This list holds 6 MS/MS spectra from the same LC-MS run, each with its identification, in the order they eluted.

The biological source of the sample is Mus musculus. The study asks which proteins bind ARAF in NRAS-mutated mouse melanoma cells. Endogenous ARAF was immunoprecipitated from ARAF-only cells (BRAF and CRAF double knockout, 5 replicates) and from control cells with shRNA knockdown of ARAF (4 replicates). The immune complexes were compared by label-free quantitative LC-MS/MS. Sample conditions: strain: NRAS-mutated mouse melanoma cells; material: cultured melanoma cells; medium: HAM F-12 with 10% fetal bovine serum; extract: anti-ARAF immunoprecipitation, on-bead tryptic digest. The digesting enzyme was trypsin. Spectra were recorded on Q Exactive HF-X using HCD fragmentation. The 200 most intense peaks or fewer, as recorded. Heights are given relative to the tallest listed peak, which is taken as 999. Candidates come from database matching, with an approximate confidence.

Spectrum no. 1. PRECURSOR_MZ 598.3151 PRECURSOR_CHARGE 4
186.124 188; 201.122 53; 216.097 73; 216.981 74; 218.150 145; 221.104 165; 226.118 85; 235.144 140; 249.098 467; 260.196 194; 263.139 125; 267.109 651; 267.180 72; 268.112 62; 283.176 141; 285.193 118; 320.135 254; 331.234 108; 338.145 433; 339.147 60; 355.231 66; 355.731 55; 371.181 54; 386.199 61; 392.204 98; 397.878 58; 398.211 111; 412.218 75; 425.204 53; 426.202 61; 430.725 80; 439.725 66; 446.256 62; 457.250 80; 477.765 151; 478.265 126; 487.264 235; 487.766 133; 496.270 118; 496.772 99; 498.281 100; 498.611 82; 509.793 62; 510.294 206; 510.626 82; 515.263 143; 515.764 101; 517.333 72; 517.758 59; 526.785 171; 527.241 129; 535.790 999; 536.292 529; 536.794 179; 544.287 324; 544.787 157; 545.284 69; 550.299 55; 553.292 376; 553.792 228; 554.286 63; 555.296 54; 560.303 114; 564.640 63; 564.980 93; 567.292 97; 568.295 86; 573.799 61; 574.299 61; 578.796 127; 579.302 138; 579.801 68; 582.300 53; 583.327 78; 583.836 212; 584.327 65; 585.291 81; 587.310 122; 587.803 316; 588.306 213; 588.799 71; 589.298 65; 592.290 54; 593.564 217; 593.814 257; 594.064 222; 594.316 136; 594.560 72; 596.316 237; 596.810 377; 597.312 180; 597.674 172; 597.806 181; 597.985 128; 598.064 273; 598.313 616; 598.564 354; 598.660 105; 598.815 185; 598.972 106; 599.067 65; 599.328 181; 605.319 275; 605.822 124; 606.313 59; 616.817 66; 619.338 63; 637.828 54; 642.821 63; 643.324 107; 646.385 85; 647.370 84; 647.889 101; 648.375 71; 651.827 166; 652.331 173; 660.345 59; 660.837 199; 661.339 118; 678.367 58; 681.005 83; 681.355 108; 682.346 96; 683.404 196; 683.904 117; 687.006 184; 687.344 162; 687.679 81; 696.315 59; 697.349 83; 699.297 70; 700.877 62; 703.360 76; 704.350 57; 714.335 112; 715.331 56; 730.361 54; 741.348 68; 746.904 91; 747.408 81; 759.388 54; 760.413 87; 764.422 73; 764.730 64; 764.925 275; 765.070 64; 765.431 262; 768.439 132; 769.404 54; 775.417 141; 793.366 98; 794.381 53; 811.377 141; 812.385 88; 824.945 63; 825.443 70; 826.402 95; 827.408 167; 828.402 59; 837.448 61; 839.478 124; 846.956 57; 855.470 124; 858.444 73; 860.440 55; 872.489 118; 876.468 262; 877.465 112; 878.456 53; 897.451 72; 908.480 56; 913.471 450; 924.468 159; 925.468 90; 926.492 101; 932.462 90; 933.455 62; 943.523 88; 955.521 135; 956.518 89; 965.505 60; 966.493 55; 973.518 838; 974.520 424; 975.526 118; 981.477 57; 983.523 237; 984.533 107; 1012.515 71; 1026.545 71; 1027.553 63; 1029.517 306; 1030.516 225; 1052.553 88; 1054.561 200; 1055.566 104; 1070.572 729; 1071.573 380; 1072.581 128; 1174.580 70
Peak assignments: 201.122 = int. SL; 216.097 = int. SQ; 226.118 = int. QP; 249.098 = b2-H2O+; 260.196 = y2+; 267.109 = b2+; 268.112 = b2+ 13C; 320.135 = b3-H2O+; 338.145 = b3+; 339.147 = b3+ 13C; 398.211 = b11+++; 425.204 = int. PPTE; 430.725 = b8-H2O++; 439.725 = b8++; 487.264 = y8++; 487.766 = y8++ 13C; 496.270 = b9++; 496.772 = b9++ 13C; 517.333 = y4+; 526.785 = y9-H2O++; 535.790 = y9++; 536.292 = y9++ 13C; 536.794 = y9++ 13C2; 544.287 = b10-H2O++; 544.787 = b10-H2O++ 13C; 545.284 = b10-H2O++ 13C2; 553.292 = b10++; 553.792 = b10++ 13C; 585.291 = int. PTEEK; 587.803 = b11-H2O++; 588.306 = b11-H2O++ 13C; 593.814 = precursor-H2O++++; 594.064 = precursor-H2O++++ 13C; 594.316 = precursor-H2O++++ 13C2; 598.313 = precursor++++; 598.564 = precursor++++ 13C; 598.815 = precursor++++ 13C2; 599.067 = precursor++++ 13C3; 651.827 = b12-H2O++; 652.331 = b12-H2O++ 13C; 660.837 = b12++; 661.339 = b12++ 13C; 714.335 = int. PTEEKE; 775.417 = y6+; 860.440 = b8-H2O+; 876.468 = y7+; 877.465 = y7+ 13C; 878.456 = b8+; 913.471 = y16-NH3++; 973.518 = y8+; 974.520 = y8+ 13C; 975.526 = y8+ 13C2; 1052.553 = y9-H2O+; 1070.572 = y9+; 1071.573 = y9+ 13C; 1072.581 = y9+ 13C2
Likeliest peptide: EHAPIRSSLNSQPPTEEKEIK - 99%
Precursor mass error: +3.2 ppm | Organism: Mus musculus

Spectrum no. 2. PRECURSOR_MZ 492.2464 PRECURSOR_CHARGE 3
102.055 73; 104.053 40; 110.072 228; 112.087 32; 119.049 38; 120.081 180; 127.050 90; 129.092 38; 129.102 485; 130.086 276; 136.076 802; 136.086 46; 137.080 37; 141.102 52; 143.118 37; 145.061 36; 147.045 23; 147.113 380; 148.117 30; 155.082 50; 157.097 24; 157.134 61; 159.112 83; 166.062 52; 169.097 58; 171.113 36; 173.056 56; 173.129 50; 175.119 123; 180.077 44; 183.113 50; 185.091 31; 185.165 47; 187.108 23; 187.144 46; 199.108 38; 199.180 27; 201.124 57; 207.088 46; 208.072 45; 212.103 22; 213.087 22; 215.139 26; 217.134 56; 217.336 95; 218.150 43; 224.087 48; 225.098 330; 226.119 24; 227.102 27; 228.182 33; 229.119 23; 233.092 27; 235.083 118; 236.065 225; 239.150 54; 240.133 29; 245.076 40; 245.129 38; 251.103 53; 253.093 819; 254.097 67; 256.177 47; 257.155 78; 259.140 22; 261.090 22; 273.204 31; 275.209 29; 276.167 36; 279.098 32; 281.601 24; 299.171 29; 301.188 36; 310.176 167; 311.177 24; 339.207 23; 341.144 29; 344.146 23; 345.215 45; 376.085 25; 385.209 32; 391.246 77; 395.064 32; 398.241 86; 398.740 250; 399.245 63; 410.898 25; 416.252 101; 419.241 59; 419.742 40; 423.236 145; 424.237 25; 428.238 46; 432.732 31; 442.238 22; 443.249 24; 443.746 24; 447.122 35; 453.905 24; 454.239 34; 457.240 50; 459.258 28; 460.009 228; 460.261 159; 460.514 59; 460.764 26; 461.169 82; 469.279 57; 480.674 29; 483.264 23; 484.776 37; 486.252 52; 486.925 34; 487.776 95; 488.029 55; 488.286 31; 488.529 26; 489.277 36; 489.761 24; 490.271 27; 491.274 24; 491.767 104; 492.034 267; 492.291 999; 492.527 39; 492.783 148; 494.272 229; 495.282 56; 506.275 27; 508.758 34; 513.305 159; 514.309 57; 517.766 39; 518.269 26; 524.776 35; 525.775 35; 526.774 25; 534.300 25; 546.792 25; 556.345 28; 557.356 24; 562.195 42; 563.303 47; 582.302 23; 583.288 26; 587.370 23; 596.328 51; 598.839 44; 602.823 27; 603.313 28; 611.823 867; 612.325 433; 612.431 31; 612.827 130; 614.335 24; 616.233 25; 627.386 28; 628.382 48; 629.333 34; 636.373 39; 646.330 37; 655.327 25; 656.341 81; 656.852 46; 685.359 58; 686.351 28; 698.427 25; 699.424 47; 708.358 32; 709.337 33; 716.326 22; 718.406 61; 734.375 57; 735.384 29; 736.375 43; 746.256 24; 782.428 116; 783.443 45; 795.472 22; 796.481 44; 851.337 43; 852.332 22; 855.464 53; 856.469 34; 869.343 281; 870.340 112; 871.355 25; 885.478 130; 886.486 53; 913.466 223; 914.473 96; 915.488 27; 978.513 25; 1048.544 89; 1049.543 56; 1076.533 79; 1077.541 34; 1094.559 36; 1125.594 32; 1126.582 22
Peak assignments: 104.053 = immonium M; 110.072 = immonium H; 112.087 = immonium R-NH3; 120.081 = immonium F; 127.050 = b2++; 129.102 = y1-H2O+; 130.086 = y1-NH3+; 136.076 = immonium Y; 137.080 = immonium Y 13C; 147.113 = y1+; 148.117 = y1+ 13C; 155.082 = int. GP; 212.103 = int. GGP; 217.134 = int. PF-CO; 225.098 = a2+; 235.083 = b2-H2O+; 245.129 = int. PF; 253.093 = b2+; 254.097 = b2+ 13C; 310.176 = y2+; 311.177 = y2+ 13C; 453.905 = y12+++; 454.239 = y12+++ 13C; 489.761 = y9++; 508.758 = b10-H2O++; 514.309 = int. PFLR; 517.766 = b10++; 518.269 = b10++ 13C; 563.303 = y10++; 603.313 = y11-NH3++; 611.823 = y11++; 612.325 = y11++ 13C; 612.827 = y11++ 13C2; 709.337 = y7+; 978.513 = y9+; 1125.594 = y10+
Likeliest peptide: DHPFLRGGPGMYK - 90%
Precursor mass error: -0.9 ppm | Organism: Mus musculus

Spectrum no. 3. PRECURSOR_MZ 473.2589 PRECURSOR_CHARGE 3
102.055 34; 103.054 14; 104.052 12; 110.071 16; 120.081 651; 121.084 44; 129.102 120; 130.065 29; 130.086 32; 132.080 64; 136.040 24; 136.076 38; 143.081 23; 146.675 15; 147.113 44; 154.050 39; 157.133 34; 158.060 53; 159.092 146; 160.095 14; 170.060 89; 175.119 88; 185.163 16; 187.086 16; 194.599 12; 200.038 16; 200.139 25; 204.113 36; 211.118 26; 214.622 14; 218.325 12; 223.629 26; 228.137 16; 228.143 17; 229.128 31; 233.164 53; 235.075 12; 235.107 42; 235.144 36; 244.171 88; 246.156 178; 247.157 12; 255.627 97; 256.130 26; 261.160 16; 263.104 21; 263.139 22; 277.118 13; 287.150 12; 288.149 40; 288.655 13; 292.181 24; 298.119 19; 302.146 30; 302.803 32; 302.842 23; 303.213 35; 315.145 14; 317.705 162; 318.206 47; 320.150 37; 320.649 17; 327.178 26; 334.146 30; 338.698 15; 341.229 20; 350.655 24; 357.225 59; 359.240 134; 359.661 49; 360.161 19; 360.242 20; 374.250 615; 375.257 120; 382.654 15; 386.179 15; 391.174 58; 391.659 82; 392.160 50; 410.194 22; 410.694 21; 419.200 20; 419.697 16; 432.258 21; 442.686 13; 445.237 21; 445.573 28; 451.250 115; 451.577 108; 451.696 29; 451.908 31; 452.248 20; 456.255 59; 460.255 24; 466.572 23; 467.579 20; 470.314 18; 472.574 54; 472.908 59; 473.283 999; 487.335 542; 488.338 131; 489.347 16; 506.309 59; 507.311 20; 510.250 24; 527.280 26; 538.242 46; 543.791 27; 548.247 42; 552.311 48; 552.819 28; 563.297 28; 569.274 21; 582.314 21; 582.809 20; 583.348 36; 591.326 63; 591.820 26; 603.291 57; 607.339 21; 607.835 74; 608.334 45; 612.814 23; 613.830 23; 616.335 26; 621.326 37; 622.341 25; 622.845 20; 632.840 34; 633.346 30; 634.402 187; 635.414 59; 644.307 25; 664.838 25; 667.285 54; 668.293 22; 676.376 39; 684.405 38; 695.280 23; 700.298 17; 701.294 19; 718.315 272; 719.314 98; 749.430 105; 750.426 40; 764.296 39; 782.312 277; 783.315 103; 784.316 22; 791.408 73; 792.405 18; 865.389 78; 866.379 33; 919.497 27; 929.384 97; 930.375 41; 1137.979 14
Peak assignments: 102.055 = immonium E; 104.052 = immonium M; 129.102 = y1-H2O+; 130.086 = y1-NH3+; 147.113 = y1+; 159.092 = immonium W; 160.095 = immonium W 13C; 287.150 = a2+; 298.119 = b2-NH3+; 315.145 = b2+; 338.698 = y5++; 386.179 = b3+; 432.258 = y3+; 451.250 = y7-H2O++; 460.255 = y7++; 543.791 = y9-NH3++; 552.311 = y9++; 563.297 = y4+; 607.339 = y10-H2O++; 607.835 = y10-NH3++; 608.334 = y10-NH3++ 13C; 616.335 = y10++; 676.376 = y5+; 791.408 = y6+; 792.405 = y6+ 13C; 919.497 = y7+
Likeliest peptide: WQAIKDLMREK - 90%
Precursor mass error: +0.1 ppm | Organism: Mus musculus
Likely co-fragmented peptide: SM[+15.9949]RFEDFLARK [z=3] - 235.075 = b2+; 303.213 = y2+; 374.250 = y3+; 391.174 = b3+; 487.335 = y4+; 538.242 = b4+; 634.402 = y5+; 667.285 = b5+; 749.430 = y6+; 782.312 = b6+; 929.384 = b7+

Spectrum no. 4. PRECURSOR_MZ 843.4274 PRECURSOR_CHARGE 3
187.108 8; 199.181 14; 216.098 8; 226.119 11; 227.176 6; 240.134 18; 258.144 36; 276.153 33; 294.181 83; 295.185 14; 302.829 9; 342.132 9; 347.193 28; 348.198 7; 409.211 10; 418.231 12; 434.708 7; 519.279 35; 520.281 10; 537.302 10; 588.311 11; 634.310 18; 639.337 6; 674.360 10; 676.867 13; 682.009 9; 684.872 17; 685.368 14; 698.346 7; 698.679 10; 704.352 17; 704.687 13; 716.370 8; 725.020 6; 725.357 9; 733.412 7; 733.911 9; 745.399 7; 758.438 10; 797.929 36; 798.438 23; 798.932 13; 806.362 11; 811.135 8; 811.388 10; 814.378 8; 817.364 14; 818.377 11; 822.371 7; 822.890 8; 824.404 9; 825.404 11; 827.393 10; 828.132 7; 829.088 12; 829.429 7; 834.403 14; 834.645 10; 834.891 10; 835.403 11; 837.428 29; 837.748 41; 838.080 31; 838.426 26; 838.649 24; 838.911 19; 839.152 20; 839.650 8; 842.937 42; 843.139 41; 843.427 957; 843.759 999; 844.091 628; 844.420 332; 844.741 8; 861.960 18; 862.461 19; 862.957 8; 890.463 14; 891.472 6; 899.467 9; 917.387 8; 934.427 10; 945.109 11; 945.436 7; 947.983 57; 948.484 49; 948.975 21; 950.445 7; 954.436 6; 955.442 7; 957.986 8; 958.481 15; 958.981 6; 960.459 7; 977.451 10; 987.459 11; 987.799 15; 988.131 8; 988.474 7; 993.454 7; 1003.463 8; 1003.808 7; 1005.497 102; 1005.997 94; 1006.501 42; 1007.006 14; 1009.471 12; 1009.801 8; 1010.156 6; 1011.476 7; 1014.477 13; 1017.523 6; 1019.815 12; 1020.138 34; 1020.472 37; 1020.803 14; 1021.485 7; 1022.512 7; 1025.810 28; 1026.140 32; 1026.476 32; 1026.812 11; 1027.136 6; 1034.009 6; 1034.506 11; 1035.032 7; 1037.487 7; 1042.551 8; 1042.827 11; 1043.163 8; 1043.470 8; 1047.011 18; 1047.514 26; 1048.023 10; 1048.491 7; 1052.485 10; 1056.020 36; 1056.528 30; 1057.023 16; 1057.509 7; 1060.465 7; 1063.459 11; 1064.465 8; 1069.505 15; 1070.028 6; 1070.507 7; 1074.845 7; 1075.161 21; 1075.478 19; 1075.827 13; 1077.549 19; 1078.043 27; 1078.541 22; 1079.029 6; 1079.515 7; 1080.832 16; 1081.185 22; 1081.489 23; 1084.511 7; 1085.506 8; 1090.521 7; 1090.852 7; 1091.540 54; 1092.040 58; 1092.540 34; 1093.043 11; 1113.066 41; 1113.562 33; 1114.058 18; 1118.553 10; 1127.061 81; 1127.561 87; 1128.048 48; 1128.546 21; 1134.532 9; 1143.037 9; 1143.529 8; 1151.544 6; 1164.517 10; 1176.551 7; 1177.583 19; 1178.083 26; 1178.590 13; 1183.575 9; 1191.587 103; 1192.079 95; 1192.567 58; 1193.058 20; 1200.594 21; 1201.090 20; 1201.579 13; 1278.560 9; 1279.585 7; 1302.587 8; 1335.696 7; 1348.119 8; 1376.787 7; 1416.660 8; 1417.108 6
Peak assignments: 199.181 = a2+; 227.176 = b2+; 258.144 = y2-H2O+; 276.153 = y2+; 347.193 = y3+; 348.198 = y3+ 13C; 418.231 = y4+; 519.279 = y5+; 520.281 = y5+ 13C; 634.310 = y6+; 676.867 = b11++; 725.020 = y19+++; 725.357 = y19+++ 13C; 733.412 = b12++; 733.911 = b12++ 13C; 797.929 = b13++; 806.362 = y8+; 837.428 = precursor-H2O+++; 837.748 = precursor-NH3+++; 838.080 = precursor-NH3+++ 13C; 843.427 = precursor+++; 843.759 = precursor+++ 13C; 844.091 = precursor+++ 13C2; 844.420 = precursor+++ 13C3; 861.960 = b14++; 862.461 = b14++ 13C; 862.957 = b14++ 13C2; 890.463 = b15++; 917.387 = y9-NH3+; 934.427 = y9+; 947.983 = b16++; 948.484 = b16++ 13C; 957.986 = y17++; 958.481 = y17++ 13C; 958.981 = y17++ 13C2; 1005.497 = b17++; 1005.997 = b17++ 13C; 1006.501 = b17++ 13C2; 1007.006 = b17++ 13C3; 1022.512 = y18++; 1047.011 = b18-H2O++; 1047.514 = b18-NH3++; 1048.023 = b18-NH3++ 13C; 1056.020 = b18++; 1056.528 = b18++ 13C; 1057.023 = b18++ 13C2; 1063.459 = y10+; 1064.465 = y10+ 13C; 1078.043 = y19-H2O++; 1078.541 = y19-H2O++ 13C; 1091.540 = b19++; 1092.040 = b19++ 13C; 1092.540 = b19++ 13C2; 1093.043 = b19++ 13C3; 1118.553 = b20-NH3++; 1127.061 = b20++; 1127.561 = b20++ 13C; 1143.037 = y20-NH3++; 1143.529 = y20-NH3++ 13C; 1151.544 = y20++; 1176.551 = y11+; 1191.587 = b21++; 1192.079 = b21++ 13C; 1335.696 = b11-NH3+
Likeliest peptide: LLEEERRLQGQLEQGDDTAAEK - 99%
Precursor mass error: +3.5 ppm | Organism: Mus musculus

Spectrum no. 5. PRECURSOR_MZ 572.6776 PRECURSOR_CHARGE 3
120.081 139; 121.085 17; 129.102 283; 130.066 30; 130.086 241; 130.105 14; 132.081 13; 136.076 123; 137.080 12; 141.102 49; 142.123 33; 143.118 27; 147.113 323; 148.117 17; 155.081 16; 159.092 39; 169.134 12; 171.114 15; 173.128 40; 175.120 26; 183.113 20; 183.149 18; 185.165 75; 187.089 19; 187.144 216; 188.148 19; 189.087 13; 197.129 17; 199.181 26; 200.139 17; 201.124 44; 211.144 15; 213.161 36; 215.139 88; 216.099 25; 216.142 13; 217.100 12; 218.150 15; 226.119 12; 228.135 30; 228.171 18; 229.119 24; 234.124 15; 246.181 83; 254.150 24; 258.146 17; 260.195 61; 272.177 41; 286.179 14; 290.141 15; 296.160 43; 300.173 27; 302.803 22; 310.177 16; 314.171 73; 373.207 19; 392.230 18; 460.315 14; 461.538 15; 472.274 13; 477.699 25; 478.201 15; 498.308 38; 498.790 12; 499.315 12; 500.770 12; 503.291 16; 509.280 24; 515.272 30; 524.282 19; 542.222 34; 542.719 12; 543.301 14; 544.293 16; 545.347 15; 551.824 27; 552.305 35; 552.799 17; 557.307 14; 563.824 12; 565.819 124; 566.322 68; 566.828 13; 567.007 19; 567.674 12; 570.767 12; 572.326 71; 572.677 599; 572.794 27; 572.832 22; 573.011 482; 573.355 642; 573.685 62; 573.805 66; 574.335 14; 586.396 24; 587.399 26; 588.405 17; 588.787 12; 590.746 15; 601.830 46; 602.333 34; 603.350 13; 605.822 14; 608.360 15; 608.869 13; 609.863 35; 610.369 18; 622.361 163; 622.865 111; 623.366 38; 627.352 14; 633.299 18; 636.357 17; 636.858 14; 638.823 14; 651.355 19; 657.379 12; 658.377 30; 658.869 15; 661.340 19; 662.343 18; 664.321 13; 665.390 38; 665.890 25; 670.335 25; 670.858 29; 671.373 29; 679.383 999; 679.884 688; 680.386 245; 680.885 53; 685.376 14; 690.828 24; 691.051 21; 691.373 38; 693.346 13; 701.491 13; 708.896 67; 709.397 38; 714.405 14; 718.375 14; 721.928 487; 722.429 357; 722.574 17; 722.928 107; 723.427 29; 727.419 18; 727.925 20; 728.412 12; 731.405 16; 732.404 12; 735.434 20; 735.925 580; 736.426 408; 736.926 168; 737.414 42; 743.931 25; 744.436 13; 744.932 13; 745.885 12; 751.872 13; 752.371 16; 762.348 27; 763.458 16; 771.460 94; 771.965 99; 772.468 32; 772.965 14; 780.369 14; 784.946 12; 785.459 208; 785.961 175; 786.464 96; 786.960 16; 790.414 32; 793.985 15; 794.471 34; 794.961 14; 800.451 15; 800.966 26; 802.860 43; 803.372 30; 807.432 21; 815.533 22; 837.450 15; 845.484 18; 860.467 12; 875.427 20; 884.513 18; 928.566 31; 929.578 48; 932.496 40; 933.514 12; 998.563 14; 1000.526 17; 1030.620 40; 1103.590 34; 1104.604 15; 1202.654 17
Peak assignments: 129.102 = y1-H2O+; 130.086 = y1-NH3+; 130.105 = y1-H2O+ 13C; 136.076 = immonium Y; 137.080 = immonium Y 13C; 147.113 = y1+; 148.117 = y1+ 13C; 185.165 = a2+; 200.139 = int. LN-CO; 213.161 = b2+; 228.135 = int. LN; 228.171 = y2-H2O+; 246.181 = y2+; 392.230 = b6++; 498.308 = b4+; 499.315 = b4+ 13C; 500.770 = b8-NH3++; 509.280 = b8++; 545.347 = y9++; 557.307 = b9-NH3++; 565.819 = b9++; 566.322 = b9++ 13C; 566.828 = b9++ 13C2; 567.007 = precursor-NH3+++; 572.677 = precursor+++; 573.011 = precursor+++ 13C; 586.396 = y5+; 609.863 = y10++; 610.369 = y10++ 13C; 622.361 = b10++; 622.865 = b10++ 13C; 623.366 = b10++ 13C2; 627.352 = b5+; 679.383 = b11++; 679.884 = b11++ 13C; 680.386 = b11++ 13C2; 680.885 = b11++ 13C3; 727.419 = b12-NH3++; 727.925 = b12-NH3++ 13C; 735.925 = b12++; 736.426 = b12++ 13C; 736.926 = b12++ 13C2; 743.931 = y12-NH3++; 744.436 = y12-NH3++ 13C; 744.932 = y12-NH3++ 13C2; 785.459 = b13++; 785.961 = b13++ 13C; 786.464 = b13++ 13C2; 786.960 = b13++ 13C3; 837.450 = b7-NH3+; 1000.526 = b8-NH3+
Likeliest peptide: VLREERAYILNLVK - 99%
Precursor mass error: +0.9 ppm | Organism: Mus musculus

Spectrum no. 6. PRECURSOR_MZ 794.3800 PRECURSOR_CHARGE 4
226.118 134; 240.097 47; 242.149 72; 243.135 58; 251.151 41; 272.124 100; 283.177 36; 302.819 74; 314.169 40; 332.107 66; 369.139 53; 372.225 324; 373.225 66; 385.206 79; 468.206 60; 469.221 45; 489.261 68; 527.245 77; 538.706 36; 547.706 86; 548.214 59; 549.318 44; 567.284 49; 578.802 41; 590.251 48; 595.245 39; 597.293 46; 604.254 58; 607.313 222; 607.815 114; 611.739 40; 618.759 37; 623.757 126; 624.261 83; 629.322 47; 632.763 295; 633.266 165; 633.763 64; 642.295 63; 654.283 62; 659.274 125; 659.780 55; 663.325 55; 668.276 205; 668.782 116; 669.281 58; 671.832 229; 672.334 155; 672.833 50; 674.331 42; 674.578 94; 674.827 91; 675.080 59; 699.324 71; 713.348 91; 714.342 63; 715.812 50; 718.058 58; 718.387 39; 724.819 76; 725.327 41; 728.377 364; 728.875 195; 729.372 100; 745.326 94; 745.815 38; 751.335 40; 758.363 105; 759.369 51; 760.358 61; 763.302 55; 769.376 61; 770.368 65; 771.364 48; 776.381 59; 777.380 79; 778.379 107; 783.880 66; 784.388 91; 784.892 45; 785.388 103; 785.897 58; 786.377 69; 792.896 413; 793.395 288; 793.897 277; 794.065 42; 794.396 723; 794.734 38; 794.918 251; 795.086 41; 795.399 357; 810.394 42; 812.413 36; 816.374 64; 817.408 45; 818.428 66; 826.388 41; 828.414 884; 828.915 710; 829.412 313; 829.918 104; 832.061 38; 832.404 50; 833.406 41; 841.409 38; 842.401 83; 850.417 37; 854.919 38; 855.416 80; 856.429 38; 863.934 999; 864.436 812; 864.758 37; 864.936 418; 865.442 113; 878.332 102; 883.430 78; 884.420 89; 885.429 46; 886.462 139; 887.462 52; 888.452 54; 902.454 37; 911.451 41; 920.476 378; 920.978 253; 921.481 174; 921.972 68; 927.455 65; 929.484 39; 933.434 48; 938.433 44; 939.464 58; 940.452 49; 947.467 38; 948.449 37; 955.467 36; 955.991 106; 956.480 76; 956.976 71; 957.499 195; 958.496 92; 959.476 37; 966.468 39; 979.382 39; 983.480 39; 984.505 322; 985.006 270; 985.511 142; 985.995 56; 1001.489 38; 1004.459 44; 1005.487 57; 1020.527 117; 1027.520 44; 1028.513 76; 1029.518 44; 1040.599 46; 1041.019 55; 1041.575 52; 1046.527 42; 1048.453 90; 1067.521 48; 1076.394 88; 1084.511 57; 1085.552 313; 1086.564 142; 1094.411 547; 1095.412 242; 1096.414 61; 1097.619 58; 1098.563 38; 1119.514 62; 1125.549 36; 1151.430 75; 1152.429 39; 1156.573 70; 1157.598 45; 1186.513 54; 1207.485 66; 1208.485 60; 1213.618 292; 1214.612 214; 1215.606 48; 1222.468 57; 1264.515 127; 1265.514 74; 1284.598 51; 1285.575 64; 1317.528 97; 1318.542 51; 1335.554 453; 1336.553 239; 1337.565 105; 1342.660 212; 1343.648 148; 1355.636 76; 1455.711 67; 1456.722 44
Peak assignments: 226.118 = int. PQ; 242.149 = int. LGA; 243.135 = int. EI; 272.124 = int. AAE; 314.169 = int. AEI; 332.107 = b3+; 372.225 = y3+; 373.225 = y3+ 13C; 385.206 = int. LAAE; 538.706 = b10-H2O++; 547.706 = b10++; 578.802 = y11++; 595.245 = b11-H2O++; 604.254 = b11++; 607.313 = y12++; 607.815 = y12++ 13C; 623.757 = b12-H2O++; 624.261 = b12-H2O++ 13C; 629.322 = y5+; 632.763 = b12++; 633.266 = b12++ 13C; 633.763 = b12++ 13C2; 659.274 = b13-H2O++; 659.780 = b13-H2O++ 13C; 663.325 = y13-NH3++; 668.276 = b13++; 668.782 = b13++ 13C; 669.281 = b13++ 13C2; 671.832 = y13++; 672.334 = y13++ 13C; 672.833 = y13++ 13C2; 715.812 = b14-H2O++; 724.819 = b14++; 725.327 = b14++ 13C; 728.377 = y14++; 728.875 = y14++ 13C; 729.372 = y14++ 13C2; 751.335 = b15-H2O++; 758.363 = y6+; 759.369 = y6+ 13C; 763.302 = b7+; 783.880 = y15-H2O++; 784.388 = y15-NH3++; 784.892 = y15-NH3++ 13C; 828.414 = y16++; 828.915 = y16++ 13C; 829.412 = y16++ 13C2; 829.918 = y16++ 13C3; 854.919 = y17-H2O++; 855.416 = y17-NH3++; 863.934 = y17++; 864.436 = y17++ 13C; 864.936 = y17++ 13C2; 865.442 = y17++ 13C3; 878.332 = b8+; 886.462 = y7+; 887.462 = y7+ 13C; 920.476 = y18++; 920.978 = y18++ 13C; 921.481 = y18++ 13C2; 947.467 = y19-NH3++; 955.991 = y19++; 957.499 = y8+; 958.496 = y8+ 13C; 979.382 = b9+; 984.505 = y20++; 985.006 = y20++ 13C; 985.511 = y20++ 13C2; 1076.394 = b10-H2O+; 1085.552 = y10+; 1086.564 = y10+ 13C; 1094.411 = b10+; 1095.412 = b10+ 13C; 1096.414 = b10+ 13C2; 1098.563 = y22++; 1207.485 = b11+; 1208.485 = b11+ 13C; 1213.618 = y12+; 1214.612 = y12+ 13C; 1215.606 = y12+ 13C2; 1264.515 = b12+; 1265.514 = b12+ 13C; 1317.528 = b13-H2O+; 1318.542 = b13-H2O+ 13C; 1335.554 = b13+; 1336.553 = b13+ 13C; 1337.565 = b13+ 13C2; 1342.660 = y13+
Likeliest peptide: SEDSTKDDTDLGALAAEIEGAGAAKEQEPQK - 99%
Precursor mass error: +1.9 ppm | Organism: Mus musculus